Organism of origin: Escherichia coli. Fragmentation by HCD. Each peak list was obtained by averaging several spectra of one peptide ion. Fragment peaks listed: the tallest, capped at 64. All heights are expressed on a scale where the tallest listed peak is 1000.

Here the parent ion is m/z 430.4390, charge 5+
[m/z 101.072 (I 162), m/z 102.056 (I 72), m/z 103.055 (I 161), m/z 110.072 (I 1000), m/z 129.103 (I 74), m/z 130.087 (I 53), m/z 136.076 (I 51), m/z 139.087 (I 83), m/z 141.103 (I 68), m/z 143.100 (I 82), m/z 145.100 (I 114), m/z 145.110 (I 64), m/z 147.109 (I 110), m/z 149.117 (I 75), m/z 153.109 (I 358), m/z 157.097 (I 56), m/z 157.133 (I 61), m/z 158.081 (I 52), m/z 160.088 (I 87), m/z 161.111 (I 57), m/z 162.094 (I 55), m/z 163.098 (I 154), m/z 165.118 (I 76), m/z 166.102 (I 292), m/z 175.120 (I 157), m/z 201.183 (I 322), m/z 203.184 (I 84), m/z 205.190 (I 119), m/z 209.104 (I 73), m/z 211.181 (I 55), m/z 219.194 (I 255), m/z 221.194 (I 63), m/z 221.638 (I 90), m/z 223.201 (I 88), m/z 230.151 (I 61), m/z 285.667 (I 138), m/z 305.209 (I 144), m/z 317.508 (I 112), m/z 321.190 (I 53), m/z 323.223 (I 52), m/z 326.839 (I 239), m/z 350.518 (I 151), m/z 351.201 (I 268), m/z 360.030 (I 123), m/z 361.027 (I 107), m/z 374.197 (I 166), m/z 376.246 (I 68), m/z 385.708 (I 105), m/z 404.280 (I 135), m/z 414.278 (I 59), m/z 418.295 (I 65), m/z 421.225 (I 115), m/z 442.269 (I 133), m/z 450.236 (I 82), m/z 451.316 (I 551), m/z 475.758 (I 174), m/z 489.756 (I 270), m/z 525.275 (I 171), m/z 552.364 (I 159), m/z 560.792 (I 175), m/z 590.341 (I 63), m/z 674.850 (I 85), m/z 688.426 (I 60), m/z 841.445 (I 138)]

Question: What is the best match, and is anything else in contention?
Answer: (+304.21)-HQAEAHAAIDTFTK(+304.21) 99%

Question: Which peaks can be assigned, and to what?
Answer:
H immonium	110.072
y(1)	451.316
b(6)^2	489.756
b(6)^3	326.839
b(8)^2	560.792
b(7)^2	525.275
b(8)^3	374.197
Q immonium	101.072
y(2)	552.364
b(7)^3	350.518
intact tag	305.209
b(2)^2	285.667
b(5)	841.445
b(1)	442.269
b(5)^2	421.225
b(4)^2	385.708
b(1)^2	221.638
b(10)^2	674.850
b(10)^3	450.236
internal AH	209.104
E immonium	102.056
a(1)	414.278
b(3)^2	321.190